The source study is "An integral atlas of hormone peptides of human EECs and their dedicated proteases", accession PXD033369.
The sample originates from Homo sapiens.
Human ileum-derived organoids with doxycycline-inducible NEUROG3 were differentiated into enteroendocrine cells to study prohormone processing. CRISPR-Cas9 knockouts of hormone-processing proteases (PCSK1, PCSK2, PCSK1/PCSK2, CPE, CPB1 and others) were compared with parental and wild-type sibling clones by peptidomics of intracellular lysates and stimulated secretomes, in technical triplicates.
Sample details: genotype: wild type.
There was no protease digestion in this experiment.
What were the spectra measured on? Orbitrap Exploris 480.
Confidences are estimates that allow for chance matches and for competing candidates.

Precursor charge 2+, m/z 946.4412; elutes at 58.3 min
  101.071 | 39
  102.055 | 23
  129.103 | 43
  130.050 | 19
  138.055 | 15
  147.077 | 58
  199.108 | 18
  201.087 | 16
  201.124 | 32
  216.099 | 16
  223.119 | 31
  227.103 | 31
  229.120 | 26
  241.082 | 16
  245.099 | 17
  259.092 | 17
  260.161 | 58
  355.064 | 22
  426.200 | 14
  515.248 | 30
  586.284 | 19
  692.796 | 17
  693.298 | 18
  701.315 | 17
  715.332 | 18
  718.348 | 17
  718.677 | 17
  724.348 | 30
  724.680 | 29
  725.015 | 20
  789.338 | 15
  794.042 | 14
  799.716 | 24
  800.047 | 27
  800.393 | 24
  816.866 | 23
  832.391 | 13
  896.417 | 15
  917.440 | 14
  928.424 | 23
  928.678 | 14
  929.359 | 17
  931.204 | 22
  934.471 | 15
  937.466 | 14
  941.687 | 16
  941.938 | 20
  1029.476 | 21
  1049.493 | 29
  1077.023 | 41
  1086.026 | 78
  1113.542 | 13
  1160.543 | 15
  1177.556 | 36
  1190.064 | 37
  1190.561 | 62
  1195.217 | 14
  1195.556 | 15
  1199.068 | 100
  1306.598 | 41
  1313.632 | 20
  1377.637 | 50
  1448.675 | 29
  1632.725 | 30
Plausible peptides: {"DLSQAAEQDEM(+15.99)RLELQ": 0.99}
Chemical formula: C76H126N22O32S | Calculated mass: 1890.8629 Da | Bonds covered: 9 of 15 | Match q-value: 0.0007 | Protein: Somatostatin (SST, P61278) | Position in protein: 72-87 | Neutral mass: 1890.868 Da | Order not shown by the fragments: D1-L2, S3-Q4, E10-E14
Matched peaks:
Q immonium: 101.071
E immonium: 102.055
y1-NH3: 130.050
y1: 147.077
a2: 201.124
b2: 229.120
y2: 260.161
b4-H2O: 426.200
b5: 515.248
b6: 586.284
b7: 715.332
y14-CH4SO^2: 800.393
b14^2: 816.866
y14^2: 832.391
y7-NH3: 917.440
y7: 934.471
y8: 1049.493
y9: 1177.556
y10: 1306.598
y11-CH4SO: 1313.632
y11: 1377.637
y12: 1448.675
b14: 1632.725